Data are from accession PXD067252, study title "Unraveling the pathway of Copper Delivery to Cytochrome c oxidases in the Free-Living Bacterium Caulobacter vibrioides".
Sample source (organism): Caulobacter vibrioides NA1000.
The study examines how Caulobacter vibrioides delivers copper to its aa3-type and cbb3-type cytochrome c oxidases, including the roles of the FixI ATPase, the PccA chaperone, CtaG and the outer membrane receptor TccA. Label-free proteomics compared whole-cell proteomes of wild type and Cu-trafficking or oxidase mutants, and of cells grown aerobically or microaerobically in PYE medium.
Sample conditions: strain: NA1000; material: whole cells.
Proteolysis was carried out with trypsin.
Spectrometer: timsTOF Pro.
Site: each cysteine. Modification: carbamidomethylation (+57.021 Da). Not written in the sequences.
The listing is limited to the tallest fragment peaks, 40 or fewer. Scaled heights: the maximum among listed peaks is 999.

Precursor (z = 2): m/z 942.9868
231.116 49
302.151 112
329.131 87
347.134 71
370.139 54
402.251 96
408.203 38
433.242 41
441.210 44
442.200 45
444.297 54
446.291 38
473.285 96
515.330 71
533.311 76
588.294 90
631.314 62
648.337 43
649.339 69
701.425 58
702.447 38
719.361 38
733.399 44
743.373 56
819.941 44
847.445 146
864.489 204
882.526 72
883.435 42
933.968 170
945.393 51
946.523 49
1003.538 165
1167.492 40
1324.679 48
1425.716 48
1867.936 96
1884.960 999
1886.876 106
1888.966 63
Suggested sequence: FTALQSSFGVNM(ox)LALNR
ID confidence: confident
Elemental formula: C83H133N23O25S; Calculated monoisotopic mass: 1883.9564 Da; Mass error: +1.4 ppm; Intensity explained: 56%; Bond coverage: 9 of 16; Protein's organism: Caulobacter vibrioides; Stretches of unproven order: F1-L4, S7-F8, M12-L13, L15-R17
Fragment annotation:
y3	402.251
y4	473.285
y6	733.399
y7	847.445
y8	946.523
y9	1003.538
y12	1324.679
b4	433.242
b6	648.337
b2-H2O	231.116
b3-H2O	302.151
b6-NH3	631.314
precursor-H2O++	933.968
precursor	1884.960